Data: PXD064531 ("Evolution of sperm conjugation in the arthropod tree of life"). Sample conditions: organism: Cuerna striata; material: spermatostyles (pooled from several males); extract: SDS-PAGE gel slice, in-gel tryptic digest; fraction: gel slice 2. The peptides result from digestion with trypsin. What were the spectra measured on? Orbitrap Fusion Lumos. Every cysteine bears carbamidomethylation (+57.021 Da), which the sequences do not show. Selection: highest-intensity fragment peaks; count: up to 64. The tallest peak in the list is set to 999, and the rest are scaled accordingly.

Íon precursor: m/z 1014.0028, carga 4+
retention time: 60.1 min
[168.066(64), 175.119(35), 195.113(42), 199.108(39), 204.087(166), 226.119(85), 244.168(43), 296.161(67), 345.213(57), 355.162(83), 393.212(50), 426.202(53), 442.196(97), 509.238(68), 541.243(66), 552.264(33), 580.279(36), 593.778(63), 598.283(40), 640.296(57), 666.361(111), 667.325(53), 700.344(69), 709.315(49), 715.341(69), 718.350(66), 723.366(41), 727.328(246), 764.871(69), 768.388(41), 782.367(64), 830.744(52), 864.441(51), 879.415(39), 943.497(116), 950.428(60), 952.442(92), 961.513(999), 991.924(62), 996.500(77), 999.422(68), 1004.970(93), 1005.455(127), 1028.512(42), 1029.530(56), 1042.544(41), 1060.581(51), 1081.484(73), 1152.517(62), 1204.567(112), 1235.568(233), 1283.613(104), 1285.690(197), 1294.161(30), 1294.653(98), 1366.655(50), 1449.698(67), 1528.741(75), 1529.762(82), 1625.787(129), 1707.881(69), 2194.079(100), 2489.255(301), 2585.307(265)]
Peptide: SPTPSQEPQEATLTPPPTPSSSQPHSTPQVPPTPSHTPK
Probability: 90%
Next best: none
PTMs: none
Calculated monoisotopic mass: 4051.9763 Da
Mass error: +1.4 ppm
Explained intensity: 59%
Cleavages seen: 15 of 38
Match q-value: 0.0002
Protein match: Uncharacterized protein (g.29678, A0A1B6ENC0)
Residues: 203-241
Measured neutral mass: 4051.982 Da
Order taken from the database: S1-Q6, P8-Q9, T12-L13, T14-P15, P16-T18, P19-Q23, P24-T27, P28-Q29, P31-T33, P34-H36, P38-K39
Peak annotations: y2 +PK 244.168; y3 +T 345.213; y6 +PSH 666.361; y9 +PPT 961.513; y10 +V 1060.581; y12 +PQ 1285.690; y16 1707.881; y21 2194.079; y24 +PPT 2489.255; b6 598.283; b7 +E 727.328; b9 +PQ 952.442; b10 +E 1081.484; b11 +A 1152.517; b13 +TL 1366.655; y9-H2O 943.497; y19-H2O^2+ 996.500; b6-H2O 580.279; b7-H2O 709.315; b12-H2O 1235.568; b14-H2O 1449.698; PP internal 195.113; PT internal 199.108; PQ internal 226.119; PTP internal 296.161; QEP internal 355.162; TPPP internal 393.212; PQEA internal 426.202; PSQE internal 442.196; PTPSQE internal 640.296